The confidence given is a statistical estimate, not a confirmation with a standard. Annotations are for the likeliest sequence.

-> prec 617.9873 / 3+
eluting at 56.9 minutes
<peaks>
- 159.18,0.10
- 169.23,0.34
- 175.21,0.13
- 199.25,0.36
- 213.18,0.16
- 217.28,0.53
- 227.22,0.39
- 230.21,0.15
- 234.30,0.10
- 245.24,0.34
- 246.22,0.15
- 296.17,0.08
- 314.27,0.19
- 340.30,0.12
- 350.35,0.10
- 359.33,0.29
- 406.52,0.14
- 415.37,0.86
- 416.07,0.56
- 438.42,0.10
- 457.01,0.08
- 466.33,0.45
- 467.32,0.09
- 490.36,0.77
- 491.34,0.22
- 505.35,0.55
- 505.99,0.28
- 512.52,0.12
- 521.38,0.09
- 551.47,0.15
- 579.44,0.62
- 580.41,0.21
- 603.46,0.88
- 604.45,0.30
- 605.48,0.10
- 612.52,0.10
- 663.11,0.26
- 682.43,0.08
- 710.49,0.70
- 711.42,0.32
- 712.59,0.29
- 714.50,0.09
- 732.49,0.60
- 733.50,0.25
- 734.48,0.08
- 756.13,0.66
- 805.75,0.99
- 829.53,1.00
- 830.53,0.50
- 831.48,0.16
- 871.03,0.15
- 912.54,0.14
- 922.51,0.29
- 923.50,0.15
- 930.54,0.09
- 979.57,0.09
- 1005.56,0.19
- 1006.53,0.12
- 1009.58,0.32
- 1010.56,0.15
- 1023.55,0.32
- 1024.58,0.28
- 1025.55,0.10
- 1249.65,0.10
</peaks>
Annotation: 175.21 y1 | 246.22 y2 | 359.33 y3 | 490.36 y4 | 603.46 y5 | 732.49 y6 | 829.53 y7 | 415.37 y7^2 | 930.54 y8 | 230.21 b2 | 466.33 b4 | 579.44 b5 | 710.49 b6 | 922.51 b8 | 1023.55 b9 | 512.52 b9^2 | 1249.65 b11 | 714.50 y6-H2O | 912.54 y8-H2O | 457.01 y8-H2O^2 | 213.18 b2-NH3 | 1005.56 b9-H2O | 467.32 b4+i | 491.34 y4+i | 580.41 b5+i | 604.45 y5+i | 711.42 b6+i | 733.50 y6+i | 830.53 y7+i | 923.50 b8+i | 1006.53 b9-H2O+i
Call: TQVHIMPDTPEIMLAR (firm, 99%)
Modifications: none; Molecular formula: C80H134N22O24S2; Theoretical neutral mass: 1850.9383 Da; Precursor mass error: +1.0 ppm; Bonds covered: 12 of 15; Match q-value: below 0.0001; Protein: Nebulin (NEB, P20929); Residues: 3461-3476; Residues whose order the peaks leave open: T1-Q2, V3-H4, P7-D8

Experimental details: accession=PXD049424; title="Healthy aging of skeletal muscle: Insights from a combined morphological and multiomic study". Taxonomy: Homo sapiens. Digestion: trypsin. Recorded with HCD fragmentation (instrument: Orbitrap Fusion Lumos). The fragment scans are low resolution (about ±0.5 m/z).